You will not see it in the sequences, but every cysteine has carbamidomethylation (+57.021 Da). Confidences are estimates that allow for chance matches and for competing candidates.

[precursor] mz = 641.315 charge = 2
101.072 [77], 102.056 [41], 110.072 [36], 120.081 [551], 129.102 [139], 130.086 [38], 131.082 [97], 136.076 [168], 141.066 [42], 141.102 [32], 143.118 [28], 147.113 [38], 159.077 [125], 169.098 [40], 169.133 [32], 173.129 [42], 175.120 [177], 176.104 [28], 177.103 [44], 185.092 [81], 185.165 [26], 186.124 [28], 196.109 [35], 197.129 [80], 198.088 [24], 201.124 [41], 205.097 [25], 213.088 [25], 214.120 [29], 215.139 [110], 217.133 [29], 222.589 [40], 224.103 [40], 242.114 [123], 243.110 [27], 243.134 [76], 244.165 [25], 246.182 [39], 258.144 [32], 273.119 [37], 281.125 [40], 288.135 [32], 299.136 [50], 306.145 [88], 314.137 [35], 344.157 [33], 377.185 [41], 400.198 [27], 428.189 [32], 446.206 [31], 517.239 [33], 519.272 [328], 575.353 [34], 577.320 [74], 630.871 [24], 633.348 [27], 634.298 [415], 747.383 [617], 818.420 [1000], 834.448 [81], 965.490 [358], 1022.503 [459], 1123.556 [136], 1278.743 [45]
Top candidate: GTTGFALDCLAR
Chance of being right: 99%
Chemical formula: C54H88N16O18S
Intensity explained: 70%
Bond coverage: 8 of 11
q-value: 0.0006
Observed mass: 1280.615 Da
Stretches of unproven order: G1-T2, C9-A11
Peak identities: 120.081 -> immonium F, 131.082 -> a2, 141.066 -> b2-H2O, 159.077 -> b2, 175.120 -> y1, 177.103 -> internal GF-CO, 205.097 -> internal GF, 242.114 -> b3-H2O, 288.135 -> internal TGF-H2O, 299.136 -> b4-H2O, 306.145 -> internal TGF, 377.185 -> internal TGFA, 446.206 -> b5-H2O, 517.239 -> b6-H2O, 519.272 -> y4, 634.298 -> y5, 747.383 -> y6, 818.420 -> y7, 965.490 -> y8, 1022.503 -> y9, 1123.556 -> y10

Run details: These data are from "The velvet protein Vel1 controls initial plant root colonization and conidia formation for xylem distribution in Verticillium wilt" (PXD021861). Sample organism: Verticillium dahliae JR2. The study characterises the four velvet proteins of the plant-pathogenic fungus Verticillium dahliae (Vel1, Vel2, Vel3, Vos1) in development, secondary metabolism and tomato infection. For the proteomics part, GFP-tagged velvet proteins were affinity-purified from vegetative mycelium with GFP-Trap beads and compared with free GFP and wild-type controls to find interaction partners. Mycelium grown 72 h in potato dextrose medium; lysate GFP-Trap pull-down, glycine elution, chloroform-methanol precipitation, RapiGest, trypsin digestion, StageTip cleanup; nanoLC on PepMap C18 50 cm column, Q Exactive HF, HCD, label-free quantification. The digestion used trypsin. Instrument of acquisition: Q Exactive HF. Charge deconvolution was applied to those fragments whose charge was readable.